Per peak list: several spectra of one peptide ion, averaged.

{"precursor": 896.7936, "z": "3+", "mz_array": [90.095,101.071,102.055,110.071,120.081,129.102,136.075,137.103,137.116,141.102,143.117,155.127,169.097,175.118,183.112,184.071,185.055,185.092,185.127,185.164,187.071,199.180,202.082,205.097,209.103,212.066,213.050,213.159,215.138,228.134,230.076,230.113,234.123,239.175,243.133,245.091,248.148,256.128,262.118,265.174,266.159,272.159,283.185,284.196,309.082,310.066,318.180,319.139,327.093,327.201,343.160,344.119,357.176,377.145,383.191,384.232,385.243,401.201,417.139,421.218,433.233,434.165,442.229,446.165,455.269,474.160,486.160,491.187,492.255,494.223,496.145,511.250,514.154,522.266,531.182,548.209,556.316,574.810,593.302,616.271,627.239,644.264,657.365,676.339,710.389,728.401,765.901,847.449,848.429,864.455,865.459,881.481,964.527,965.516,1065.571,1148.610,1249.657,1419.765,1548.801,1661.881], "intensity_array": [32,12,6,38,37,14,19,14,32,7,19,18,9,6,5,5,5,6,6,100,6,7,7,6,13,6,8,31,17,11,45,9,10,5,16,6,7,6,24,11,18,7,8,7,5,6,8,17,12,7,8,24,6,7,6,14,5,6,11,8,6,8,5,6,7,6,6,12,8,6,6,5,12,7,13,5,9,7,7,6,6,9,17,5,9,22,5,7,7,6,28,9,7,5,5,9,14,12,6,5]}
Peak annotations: Imm-Q = 101.07 | Imm-E = 102.06 | Imm-H = 110.07 | Imm-F = 120.08 | y1-H2O = 129.10 | a2 = 185.16 | b2 = 213.16 | b3 = 327.20 | b4 = 442.23 | b21-NH3++ = 1148.61
Peptide: VINDNFGIIEGLM[Carbamidomethyl]TTVH[Carbamidomethyl]ATTATQK 0.40 or VINDNFGIIE[Carbamidomethyl]GLM[Carbamidomethyl]TTVHATTATQK 0.10
Same sequence; the site is what is uncertain.

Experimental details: The sample was obtained from Escherichia coli. Peptide fragmentation: HCD.